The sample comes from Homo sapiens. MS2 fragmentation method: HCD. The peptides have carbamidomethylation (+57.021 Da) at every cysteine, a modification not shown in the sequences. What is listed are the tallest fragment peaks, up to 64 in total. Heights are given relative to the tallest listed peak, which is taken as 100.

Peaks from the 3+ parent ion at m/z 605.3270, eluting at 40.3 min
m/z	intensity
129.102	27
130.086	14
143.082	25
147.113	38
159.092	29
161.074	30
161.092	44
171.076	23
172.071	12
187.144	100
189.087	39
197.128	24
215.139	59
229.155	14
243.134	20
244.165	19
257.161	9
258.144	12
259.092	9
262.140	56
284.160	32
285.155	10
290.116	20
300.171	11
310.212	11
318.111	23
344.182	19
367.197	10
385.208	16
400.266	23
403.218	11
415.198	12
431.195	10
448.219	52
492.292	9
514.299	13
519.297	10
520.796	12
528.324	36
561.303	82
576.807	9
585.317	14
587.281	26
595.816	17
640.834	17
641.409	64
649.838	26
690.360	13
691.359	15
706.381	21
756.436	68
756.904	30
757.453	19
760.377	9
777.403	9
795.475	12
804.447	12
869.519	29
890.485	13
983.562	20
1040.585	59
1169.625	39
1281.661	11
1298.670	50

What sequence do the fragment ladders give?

With m/z 605.3270 and charge 3+, the precursor has a neutral mass of 1812.959 Da.

y ions, from the C-terminus, starting at water plus a proton (19.018):
y1 147.113: +128.095 = K
y2 244.165: +97.052 = P
y3 400.266: +156.101 = R
y4 528.324: +128.058 = Q
y5 641.409: +113.085 = L/I
y6 756.436: +115.027 = D
y7 869.519: +113.083 = L/I
y8 983.562: +114.043 = N
y9 1040.585: +57.023 = G
y10 1169.625: +129.040 = E
y11 1298.670: +129.045 = E
Subtracting the last y ion from MH+: 515.30 = residues left unassigned

With a proton (1.007) as the starting point, the b ladder from the N-terminus reads:
b2 189.087: +188.080 = a gap that could be G + M, or S + T
b4 403.218: +214.131 = a gap that could be L/I + T

Between the cleavages of b 403.218 and y 1298.670, by the precursor mass: 113.09 = L/I

These singly charged ions give only part of the sequence: [gap 188.080][gap 214.131]LEEGNLDLQRPK. L stands for leucine or isoleucine, which have the same mass.

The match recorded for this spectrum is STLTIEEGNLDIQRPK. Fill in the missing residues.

Gap 188.080 -> ST (188.080)
Gap 214.131 -> LT (214.132)
The peptide's calculated mass is 1812.958 Da.

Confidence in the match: 0.99
Fragment assignments: y1-H2O at 129.10, y1-NH3 at 130.09, y1 at 147.11, a2 at 161.09, b2-H2O at 171.08, internal-GN at 172.07, internal-TL-CO at 187.14, b2 at 189.09, internal-TL-H2O at 197.13, internal-TL at 215.14, internal-IE at 243.13, y2 at 244.17, internal-EE at 259.09, b3-H2O at 284.16, internal-GNL at 285.16, internal-TIE at 344.18, b4-H2O at 385.21, y3 at 400.27, b4 at 403.22, y9(2+) at 520.80, y4 at 528.32, y10-NH3(2+) at 576.81, y10(2+) at 585.32, y11-H2O(2+) at 640.83, y5 at 641.41, y11(2+) at 649.84, y12(2+) at 706.38, y6 at 756.44, y13(2+) at 756.90, y14-H2O(2+) at 804.45, y7 at 869.52, y8 at 983.56, y9 at 1040.59, y10 at 1169.63, y11 at 1298.67